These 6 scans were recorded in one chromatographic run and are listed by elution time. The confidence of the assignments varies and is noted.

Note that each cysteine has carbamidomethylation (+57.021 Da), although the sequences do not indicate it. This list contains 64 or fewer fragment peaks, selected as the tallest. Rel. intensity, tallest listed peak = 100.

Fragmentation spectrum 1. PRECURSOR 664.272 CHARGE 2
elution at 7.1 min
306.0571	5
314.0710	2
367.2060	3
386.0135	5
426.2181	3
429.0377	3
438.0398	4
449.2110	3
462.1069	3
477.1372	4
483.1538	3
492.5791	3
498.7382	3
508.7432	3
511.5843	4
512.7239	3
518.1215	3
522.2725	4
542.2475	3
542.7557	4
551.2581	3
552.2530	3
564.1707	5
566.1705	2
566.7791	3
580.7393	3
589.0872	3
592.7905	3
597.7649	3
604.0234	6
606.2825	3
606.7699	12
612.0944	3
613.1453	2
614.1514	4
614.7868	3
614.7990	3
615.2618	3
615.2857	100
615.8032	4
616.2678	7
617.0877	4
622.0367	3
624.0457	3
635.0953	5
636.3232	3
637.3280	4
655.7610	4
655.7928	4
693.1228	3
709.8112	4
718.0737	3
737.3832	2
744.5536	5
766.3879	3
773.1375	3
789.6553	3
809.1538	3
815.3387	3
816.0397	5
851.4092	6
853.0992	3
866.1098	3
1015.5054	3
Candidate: RVEHNQSYS(+79.97)Q
P(correct): 45%
Next best: RVEHNQSY(+79.97)SQ 10%
The fragments leave the site open.
Fragment assignments under the best match: y2 (314.0710); y3 (477.1372); y4 (564.1707); b4 (522.2725); b5 (636.3232); b7 (851.4092); b7++ (426.2181); b3-H2O (367.2060); b8-H2O++ (498.7382); b9-H3PO4++ (542.2475); precursor-H3PO4++ (615.2857); precursor-NH3++ (655.7610)

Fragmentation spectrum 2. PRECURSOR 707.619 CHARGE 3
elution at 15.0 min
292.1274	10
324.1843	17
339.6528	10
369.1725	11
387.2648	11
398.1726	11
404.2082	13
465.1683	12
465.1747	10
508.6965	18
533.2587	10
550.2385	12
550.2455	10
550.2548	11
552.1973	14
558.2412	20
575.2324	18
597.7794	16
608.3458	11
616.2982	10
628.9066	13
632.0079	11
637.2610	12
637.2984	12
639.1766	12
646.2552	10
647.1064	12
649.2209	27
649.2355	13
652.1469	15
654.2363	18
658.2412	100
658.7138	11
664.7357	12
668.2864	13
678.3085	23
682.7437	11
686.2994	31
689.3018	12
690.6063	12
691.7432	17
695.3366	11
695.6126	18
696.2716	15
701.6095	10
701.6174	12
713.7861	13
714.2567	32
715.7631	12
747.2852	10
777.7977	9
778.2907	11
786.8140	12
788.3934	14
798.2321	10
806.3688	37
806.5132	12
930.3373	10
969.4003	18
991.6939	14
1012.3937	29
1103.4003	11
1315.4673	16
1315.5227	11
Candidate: PSTTYQQPDSSY(+79.97)GACGGHK
P(correct): 98%
Next best: nothing close
Fragment assignments: y5 (558.2412); y7 (686.2994); y8++ (465.1683); y9++ (508.6965); y10 (1103.4003); y10++ (552.1973); y12 (1315.4673); y12++ (658.2412); y17+++ (646.2552); y18++ (1012.3937); b5 (550.2548); b6 (678.3085); b7 (806.3688); y12-H2O++ (649.2355); y14-NH3++ (777.7977); b4-H2O (369.1725); precursor-H2O+++ (701.6174)

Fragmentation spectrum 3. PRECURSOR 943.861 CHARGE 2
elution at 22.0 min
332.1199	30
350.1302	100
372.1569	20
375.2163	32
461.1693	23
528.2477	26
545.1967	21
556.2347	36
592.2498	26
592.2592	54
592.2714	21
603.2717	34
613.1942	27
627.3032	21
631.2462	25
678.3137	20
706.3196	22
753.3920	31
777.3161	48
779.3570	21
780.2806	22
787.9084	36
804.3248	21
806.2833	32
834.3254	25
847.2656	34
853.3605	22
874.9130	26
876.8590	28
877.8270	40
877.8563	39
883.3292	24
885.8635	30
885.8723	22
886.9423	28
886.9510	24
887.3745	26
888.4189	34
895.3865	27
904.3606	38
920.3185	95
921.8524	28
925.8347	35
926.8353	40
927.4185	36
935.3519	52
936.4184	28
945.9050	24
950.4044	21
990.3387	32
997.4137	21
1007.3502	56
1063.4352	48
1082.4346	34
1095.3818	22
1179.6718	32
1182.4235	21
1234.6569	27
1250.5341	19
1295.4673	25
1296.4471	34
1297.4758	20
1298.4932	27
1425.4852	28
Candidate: DSFIENSSSNCTSGS(+79.97)SK
P(correct): 25%
Next best: DSFIENSSSNCTSGSS(+79.97)K 25%; DSFIENSSSNCTS(+79.97)GSSK 20%
The fragments leave the site open.
Fragment assignments under the best match: y5 (545.1967); y7 (806.2833); y8 (920.3185); y9 (1007.3502); y12 (1295.4673); b3 (350.1302); b5 (592.2592); y9-NH3 (990.3387); y15-NH3++ (834.3254); y16-NH3++ (877.8270); b3-H2O (332.1199); b10-H2O (1063.4352); precursor-NH3++ (935.3519)

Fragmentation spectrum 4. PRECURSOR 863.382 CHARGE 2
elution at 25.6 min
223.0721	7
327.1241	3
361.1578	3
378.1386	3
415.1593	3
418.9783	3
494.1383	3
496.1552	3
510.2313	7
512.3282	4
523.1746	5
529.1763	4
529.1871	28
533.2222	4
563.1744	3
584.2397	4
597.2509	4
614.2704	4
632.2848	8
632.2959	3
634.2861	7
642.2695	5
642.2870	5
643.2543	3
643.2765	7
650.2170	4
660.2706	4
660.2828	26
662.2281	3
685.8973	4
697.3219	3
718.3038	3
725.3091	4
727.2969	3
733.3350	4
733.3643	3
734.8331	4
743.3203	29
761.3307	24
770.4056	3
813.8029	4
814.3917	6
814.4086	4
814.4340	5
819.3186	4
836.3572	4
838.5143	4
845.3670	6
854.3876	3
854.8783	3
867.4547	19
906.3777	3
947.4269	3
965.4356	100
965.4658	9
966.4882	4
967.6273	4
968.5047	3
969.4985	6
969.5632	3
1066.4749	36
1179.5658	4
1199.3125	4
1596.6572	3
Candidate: EQSSDLTPSGDVS(+79.97)PVK
P(correct): 90%
Next best: nothing close
Fragment assignments: y4 (510.2313); y9 (965.4356); y10 (1066.4749); y11 (1179.5658); y14++ (734.8331); b6 (660.2828); b7 (761.3307); y8-H3PO4 (770.4056); y9-H3PO4 (867.4547); y9-H2O (947.4269); y10-H3PO4 (968.5047); b5-H2O (529.1871); b6-H2O (642.2695); b6-NH3 (643.2543); b7-H2O (743.3203); a6 (632.2848); a7 (733.3350); precursor-H3PO4++ (814.3917)

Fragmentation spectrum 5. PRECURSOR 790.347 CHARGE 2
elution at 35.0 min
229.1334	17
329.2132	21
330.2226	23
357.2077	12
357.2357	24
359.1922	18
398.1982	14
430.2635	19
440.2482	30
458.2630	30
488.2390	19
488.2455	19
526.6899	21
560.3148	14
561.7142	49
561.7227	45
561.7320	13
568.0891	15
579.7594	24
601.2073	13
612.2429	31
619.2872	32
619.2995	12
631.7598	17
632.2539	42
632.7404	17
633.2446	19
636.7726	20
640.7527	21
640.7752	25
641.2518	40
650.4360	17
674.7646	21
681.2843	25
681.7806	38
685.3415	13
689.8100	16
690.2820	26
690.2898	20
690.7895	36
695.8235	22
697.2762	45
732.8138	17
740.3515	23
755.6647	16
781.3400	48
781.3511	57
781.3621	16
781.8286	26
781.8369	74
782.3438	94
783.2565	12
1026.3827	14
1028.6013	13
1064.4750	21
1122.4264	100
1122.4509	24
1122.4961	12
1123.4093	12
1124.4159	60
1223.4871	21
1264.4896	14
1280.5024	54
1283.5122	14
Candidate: SLVGTPY(+79.97)YMSPER
P(correct): 98%
Next best: nothing close
Fragment assignments: y4 (488.2455); y5 (619.2872); y6 (782.3438); y8 (1122.4264); y8++ (561.7227); y9 (1223.4871); y9++ (612.2429); y10 (1280.5024); y10++ (640.7527); y11++ (690.2898); b4 (357.2077); b5 (458.2630); y10-H2O++ (631.7598); y11-H2O++ (681.2843); y11-NH3++ (681.7806); b5-H2O (440.2482); a5 (430.2635); precursor-H2O++ (781.3400); precursor-NH3++ (781.8369)

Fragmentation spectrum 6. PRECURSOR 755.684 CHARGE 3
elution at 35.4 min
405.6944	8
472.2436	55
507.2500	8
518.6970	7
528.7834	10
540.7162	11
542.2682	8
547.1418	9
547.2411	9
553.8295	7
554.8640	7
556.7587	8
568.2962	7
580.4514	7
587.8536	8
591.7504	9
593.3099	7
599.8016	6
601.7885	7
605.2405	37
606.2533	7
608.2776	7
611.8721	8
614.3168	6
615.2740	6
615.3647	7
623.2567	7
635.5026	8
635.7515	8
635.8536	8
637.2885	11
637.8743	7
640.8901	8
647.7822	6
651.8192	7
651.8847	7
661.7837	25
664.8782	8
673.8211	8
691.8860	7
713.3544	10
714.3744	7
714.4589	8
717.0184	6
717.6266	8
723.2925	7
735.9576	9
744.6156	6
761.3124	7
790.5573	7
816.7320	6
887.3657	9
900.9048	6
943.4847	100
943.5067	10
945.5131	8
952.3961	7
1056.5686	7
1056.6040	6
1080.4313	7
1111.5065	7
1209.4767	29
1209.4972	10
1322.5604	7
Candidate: unassigned

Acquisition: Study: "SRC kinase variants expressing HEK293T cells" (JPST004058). Sample: Homo sapiens. Sample conditions: strain: HEK293T; material: cell lysate; extract: TiO2 phosphopeptide enrichment. Digestion was done with trypsin.